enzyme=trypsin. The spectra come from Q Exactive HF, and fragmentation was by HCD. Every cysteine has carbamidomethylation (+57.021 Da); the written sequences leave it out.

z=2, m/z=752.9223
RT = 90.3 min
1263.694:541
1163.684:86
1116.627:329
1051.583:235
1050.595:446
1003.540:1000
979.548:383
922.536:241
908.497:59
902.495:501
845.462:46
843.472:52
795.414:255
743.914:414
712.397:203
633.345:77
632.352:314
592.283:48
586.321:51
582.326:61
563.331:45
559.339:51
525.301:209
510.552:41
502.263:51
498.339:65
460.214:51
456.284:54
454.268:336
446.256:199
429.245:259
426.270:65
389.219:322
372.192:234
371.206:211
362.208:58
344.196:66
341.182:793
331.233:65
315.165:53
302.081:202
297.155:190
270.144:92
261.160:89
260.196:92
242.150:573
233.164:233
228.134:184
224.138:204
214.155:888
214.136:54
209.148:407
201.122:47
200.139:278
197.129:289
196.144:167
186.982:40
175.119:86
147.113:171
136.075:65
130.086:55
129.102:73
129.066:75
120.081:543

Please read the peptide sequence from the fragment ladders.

Precursor (2+) at m/z 752.9223: neutral mass 1503.830 Da.

y ladder, read from the C-terminal end, beginning with water plus a proton (19.018):
y1 147.113: +128.095 = K
y2 260.196: +113.083 = L/I
y3 331.233: +71.037 = A
y4 446.256: +115.023 = D
y5 559.339: +113.083 = L/I
y(n) 845.462: +286.123 = an unassigned stretch
y(n) 902.495: +57.033 = G
y(n) 1003.540: +101.045 = T
y(n) 1116.627: +113.087 = L/I
y(n) 1263.694: +147.067 = F
End of the y ladder to MH+: 241.14 = maybe L/I + Q; order not shown

b series, read from the N-terminus, starting from a proton (1.007):
b2 242.150: +241.143 = maybe L/I + Q; order not shown
b3 389.219: +147.069 = F

These singly charged ions give only part of the sequence: [gap 241.143]FLTG[gap 286.123]LDALK. Any L could be I.

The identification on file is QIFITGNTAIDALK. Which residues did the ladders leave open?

QI weighs 241.143, for the gap of 241.143.
NTA weighs 286.128, for the gap of 286.123.
Its calculated mass is 1503.830 Da, and the precursor gives 1503.830.

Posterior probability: 0.99
Peak identities: {"1003.540": "y10", "214.155": "a2", "242.150": "b2", "120.081": "imm F", "1263.694": "y12", "902.495": "y9", "743.914": "parent-H2O²⁺", "1116.627": "y11", "389.219": "b3", "632.352": "y12²⁺", "372.192": "b3-NH3", "233.164": "internal IF-CO", "371.206": "b3-H2O", "224.138": "b2-H2O", "446.256": "y4", "147.113": "y1", "260.196": "y2", "261.160": "internal IF", "129.102": "y1-H2O", "344.196": "internal FIT-H2O", "331.233": "y3", "362.208": "internal FIT", "130.086": "y1-NH3", "559.339": "y5", "586.321": "b5-NH3", "845.462": "y8"}